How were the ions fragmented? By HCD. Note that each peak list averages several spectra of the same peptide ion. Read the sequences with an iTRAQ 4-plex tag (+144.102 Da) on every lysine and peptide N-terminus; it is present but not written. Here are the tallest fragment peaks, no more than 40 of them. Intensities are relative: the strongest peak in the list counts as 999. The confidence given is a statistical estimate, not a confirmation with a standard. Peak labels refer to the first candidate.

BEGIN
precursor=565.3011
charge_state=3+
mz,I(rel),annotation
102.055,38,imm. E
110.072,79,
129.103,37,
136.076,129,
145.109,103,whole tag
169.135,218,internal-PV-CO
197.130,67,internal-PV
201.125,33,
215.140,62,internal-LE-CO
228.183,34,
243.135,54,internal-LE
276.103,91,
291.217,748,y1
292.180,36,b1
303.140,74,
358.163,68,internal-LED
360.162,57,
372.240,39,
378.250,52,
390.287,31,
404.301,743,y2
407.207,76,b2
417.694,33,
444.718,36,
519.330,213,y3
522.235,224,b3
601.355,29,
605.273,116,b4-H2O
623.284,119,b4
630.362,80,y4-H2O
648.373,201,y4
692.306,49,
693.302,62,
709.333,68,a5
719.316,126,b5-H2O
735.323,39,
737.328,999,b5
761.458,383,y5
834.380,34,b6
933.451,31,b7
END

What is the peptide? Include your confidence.
FDDTNPVLEDIK
Match confidence: 0.99
Competing matches: nothing close